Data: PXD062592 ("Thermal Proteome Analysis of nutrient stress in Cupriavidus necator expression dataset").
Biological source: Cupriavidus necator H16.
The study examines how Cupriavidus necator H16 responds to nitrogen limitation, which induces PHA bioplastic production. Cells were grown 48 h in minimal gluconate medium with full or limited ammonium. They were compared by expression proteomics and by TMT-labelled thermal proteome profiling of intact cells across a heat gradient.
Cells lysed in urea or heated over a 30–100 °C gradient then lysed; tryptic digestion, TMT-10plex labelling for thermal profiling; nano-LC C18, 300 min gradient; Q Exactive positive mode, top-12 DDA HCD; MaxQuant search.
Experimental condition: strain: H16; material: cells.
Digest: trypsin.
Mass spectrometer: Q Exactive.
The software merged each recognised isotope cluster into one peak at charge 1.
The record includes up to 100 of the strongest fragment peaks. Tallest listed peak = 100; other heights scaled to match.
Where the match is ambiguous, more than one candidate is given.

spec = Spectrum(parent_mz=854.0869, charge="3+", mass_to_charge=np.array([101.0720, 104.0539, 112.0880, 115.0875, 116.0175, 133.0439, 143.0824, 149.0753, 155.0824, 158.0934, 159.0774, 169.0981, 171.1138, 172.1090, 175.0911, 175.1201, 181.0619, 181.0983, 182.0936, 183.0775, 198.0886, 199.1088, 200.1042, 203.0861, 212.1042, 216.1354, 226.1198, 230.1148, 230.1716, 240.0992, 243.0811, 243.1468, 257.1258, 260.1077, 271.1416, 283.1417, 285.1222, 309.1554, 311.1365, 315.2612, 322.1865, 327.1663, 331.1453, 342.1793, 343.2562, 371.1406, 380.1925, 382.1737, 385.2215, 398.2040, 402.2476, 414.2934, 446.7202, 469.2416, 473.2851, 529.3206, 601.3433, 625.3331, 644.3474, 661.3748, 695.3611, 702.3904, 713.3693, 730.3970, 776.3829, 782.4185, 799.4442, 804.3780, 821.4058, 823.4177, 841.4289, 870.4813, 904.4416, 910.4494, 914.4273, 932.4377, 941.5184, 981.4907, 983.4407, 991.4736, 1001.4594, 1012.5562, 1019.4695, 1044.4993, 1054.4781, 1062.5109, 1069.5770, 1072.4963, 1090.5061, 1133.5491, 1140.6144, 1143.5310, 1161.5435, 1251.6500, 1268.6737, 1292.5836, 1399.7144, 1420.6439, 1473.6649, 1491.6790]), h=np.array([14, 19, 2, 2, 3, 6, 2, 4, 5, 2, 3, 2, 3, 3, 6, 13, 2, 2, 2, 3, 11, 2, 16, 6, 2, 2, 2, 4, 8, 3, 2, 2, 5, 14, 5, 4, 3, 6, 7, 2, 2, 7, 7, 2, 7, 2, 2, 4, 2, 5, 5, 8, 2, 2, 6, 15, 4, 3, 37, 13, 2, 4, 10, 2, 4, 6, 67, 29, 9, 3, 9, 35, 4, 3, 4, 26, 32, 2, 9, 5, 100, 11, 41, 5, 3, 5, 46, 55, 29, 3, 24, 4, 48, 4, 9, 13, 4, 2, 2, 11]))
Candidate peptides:
#1 (tmt)-LADDC(cam)QSAAMQAGAAAPTQAGGLR 0.99
Formula: C101[13C]4H175N32[15N]O37S2
Calculated mass: 2559.2373 Da
Bond coverage: 21 of 23
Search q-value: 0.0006
Stretches of unproven order: G21-L23
Assignments:
101.0720,imm(Q)
104.0539,imm(M)
112.0880,imm(R-NH3)
115.0875,AA-CO internal
133.0439,imm(C(cam))
143.0824,AA internal
158.0934,y(1)-NH3
159.0774,SA internal
169.0981,AP internal
171.1138,GL internal
172.1090,QA-CO internal
175.0911,AM-CO internal
175.1201,y(1)
181.0983,PT-H2O internal
199.1088,PT internal
200.1042,QA internal
203.0861,AM internal
212.1042,TQ-H2O internal
230.1148,TQ internal
230.1716,intact tag
257.1258,QAG internal
260.1077,MQ internal
271.1416,AGAA internal
309.1554,PTQ-H2O internal
315.2612,a(1)
327.1663,PTQ internal
331.1453,AMQ internal
343.2562,b(1)
385.2215,y(4)-NH3
398.2040,APTQ internal
402.2476,y(4)
414.2934,b(2)
473.2851,y(5)
529.3206,b(3)
601.3433,y(6)
644.3474,b(4)
702.3904,y(7)
776.3829,a(5)
782.4185,y(8)-NH3
799.4442,y(8)
804.3780,b(5)
870.4813,y(9)
904.4416,a(6)
914.4273,b(6)-H2O
932.4377,b(6)
941.5184,y(10)
991.4736,a(7)
1001.4594,b(7)-H2O
1012.5562,y(11)
1019.4695,b(7)
1062.5109,a(8)
1069.5770,y(12)
1072.4963,b(8)-H2O
1090.5061,b(8)
1133.5491,a(9)
1140.6144,y(13)
1143.5310,b(9)-H2O
1161.5435,b(9)
1251.6500,y(14)-NH3
1268.6737,y(14)
1292.5836,b(10)
1399.7144,y(15)
1420.6439,b(11)
1473.6649,b(12)-H2O
1491.6790,b(12)